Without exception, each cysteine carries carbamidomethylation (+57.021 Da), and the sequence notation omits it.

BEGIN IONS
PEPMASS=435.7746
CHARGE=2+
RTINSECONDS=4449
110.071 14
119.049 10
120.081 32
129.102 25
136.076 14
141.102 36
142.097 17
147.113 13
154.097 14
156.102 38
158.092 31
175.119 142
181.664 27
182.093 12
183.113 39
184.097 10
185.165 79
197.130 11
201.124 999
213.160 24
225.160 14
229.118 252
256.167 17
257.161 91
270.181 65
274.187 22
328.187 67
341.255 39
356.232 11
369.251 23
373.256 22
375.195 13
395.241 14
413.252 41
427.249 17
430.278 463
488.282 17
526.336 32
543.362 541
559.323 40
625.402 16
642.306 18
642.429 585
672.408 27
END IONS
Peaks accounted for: y1 +R = 175.119, y2 +V = 274.187, y3 +V = 373.256, y4 +G = 430.278, y5 +L = 543.362, y6 +V = 642.429, b2 +DI = 229.118, b3 +V = 328.187, y1-NH3 = 158.092, y2-NH3 = 257.161, y3-NH3 = 356.232, y4-NH3 = 413.252, y5-NH3 = 526.336, y6-NH3 = 625.402, a2 = 201.124, internal IV-CO = 185.165, internal IV = 213.160, internal GVV = 256.167, internal VLG = 270.181, internal VLGV = 369.251
Match: DIVLGVVR
Match probability: 99%
Molecular formula: C39H71N11O11
Calculated mass: 869.5335 Da
Error: +1.4 ppm
Backbone bonds with an ion: 6 of 7
From protein: Possible transmembrane cation transporter (Rv3200c, O53346)
Protein positions: 319-326
Measured neutral mass: 869.535 Da
Order not shown by the fragments: D1-I2

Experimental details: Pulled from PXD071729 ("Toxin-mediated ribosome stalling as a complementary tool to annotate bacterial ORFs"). The material is from Mycobacterium tuberculosis H37Rv. Digestion protease: trypsin. Acquisition was done on Orbitrap Eclipse.